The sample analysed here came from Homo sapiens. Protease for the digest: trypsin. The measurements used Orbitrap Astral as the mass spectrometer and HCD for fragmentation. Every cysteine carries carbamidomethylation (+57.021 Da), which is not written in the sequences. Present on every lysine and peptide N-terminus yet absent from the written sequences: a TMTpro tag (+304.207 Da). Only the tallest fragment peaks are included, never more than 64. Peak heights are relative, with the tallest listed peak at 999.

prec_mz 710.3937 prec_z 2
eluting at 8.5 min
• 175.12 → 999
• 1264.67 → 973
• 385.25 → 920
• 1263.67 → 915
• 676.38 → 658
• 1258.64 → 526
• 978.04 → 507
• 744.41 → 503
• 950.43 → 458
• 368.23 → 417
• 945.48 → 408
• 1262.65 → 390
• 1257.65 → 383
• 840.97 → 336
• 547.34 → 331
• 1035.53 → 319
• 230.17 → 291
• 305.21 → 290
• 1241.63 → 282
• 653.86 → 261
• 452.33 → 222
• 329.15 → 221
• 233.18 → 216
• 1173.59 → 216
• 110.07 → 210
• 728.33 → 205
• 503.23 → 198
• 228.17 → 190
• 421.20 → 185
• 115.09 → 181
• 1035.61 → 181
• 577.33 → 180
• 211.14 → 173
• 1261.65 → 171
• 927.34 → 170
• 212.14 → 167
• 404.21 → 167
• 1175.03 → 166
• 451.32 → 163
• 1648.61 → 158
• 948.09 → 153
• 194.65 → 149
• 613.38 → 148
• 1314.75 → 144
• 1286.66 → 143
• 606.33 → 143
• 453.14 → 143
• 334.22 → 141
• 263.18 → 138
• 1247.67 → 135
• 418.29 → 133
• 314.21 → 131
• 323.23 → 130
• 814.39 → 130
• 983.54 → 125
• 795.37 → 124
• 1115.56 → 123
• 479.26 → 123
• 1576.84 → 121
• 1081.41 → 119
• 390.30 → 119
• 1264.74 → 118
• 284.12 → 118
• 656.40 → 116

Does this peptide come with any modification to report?
No, there is none to report.

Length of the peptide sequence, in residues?
It has 9 residues.

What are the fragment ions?
  175.12 y1
  385.25 y3
  613.38 y5
  744.41 y6
  418.29 b1
  547.34 b2
  676.38 b3
  1035.53 b6
  368.23 y3-NH3
  390.30 a1
  305.21 tag ion

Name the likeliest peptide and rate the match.
IEEMVEPLR 99%